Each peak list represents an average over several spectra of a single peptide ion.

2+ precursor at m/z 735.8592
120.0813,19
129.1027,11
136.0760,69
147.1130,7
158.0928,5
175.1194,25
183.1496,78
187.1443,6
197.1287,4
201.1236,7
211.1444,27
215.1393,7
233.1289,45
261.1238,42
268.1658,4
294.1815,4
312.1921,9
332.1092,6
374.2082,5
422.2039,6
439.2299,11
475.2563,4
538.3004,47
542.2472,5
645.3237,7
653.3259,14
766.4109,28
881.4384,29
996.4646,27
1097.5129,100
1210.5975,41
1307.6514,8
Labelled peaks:
1097.5129 → y9
183.1496 → PI-CO internal
136.0760 → immonium Y
538.3004 → y4
233.1289 → a2
261.1238 → b2
1210.5975 → y10
881.4384 → y7
766.4109 → y6
996.4646 → y8
211.1444 → PI internal
175.1194 → y1
653.3259 → y5
439.2299 → y3
312.1921 → PIT internal
1307.6514 → y11
215.1393 → IT internal
645.3237 → y11-H2O²⁺
332.1092 → TDD internal
422.2039 → y3-NH3
187.1443 → IT-CO internal
158.0928 → y1-NH3
374.2082 → b3
542.2472 → PITDD internal
294.1815 → PIT-H2O internal
197.1287 → IT-H2O internal
475.2563 → b4
First choice: YPITDDLDVYTR
Confidence: 99%
Calculated mass: 1469.7038 Da
Cleavages seen: 10 of 11

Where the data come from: This sample is of Escherichia coli origin. For these spectra the fragmentation method was HCD.